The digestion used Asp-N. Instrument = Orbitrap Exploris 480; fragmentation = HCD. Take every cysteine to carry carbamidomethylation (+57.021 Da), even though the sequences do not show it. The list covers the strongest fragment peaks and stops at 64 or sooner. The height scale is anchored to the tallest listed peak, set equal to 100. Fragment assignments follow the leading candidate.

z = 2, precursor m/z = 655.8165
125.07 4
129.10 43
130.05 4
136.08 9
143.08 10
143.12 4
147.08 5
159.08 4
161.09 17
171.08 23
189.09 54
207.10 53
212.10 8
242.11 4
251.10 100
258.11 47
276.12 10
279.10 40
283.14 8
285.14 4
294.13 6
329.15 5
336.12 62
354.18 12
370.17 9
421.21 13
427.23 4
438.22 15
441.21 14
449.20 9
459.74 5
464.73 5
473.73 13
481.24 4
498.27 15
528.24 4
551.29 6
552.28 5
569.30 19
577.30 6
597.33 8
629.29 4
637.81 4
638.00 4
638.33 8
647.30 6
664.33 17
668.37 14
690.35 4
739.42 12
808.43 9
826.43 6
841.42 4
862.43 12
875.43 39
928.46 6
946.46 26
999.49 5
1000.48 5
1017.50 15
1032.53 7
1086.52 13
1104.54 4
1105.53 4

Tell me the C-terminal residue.
Residue: serine (S).

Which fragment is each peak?
207.10 y(2) +TS | 294.13 y(3) +S | 647.30 y(7) | 862.43 y(9) +KS | 1032.53 y(11) +GI | 279.10 b(2) +DY | 336.12 b(3) +G | 449.20 b(4) +I | 577.30 b(5) +K | 664.33 b(6) +S | 875.43 b(8) +PN | 438.22 b(8)^2 | 946.46 b(9) +A | 473.73 b(9)^2 | 1017.50 b(10) +A | 1104.54 b(11) +S | 189.09 y(2)-H2O | 276.12 y(3)-H2O | 629.29 y(7)-H2O | 928.46 b(9)-H2O | 464.73 b(9)-H2O^2 | 999.49 b(10)-H2O | 1000.48 b(10)-NH3 | 1086.52 b(11)-H2O | 251.10 a(2) | 421.21 a(4) | 143.08 int(AA) | 159.08 int(AS) | 212.10 int(PN) | 283.14 int(PNA) | 354.18 int(PNAA) | 370.17 int(SPNA) | 427.23 int(KSPN) | 441.21 int(PNAAS) | 136.08 immonium Y

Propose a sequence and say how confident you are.
DYGIKSPNAASTS
Estimated probability: 99%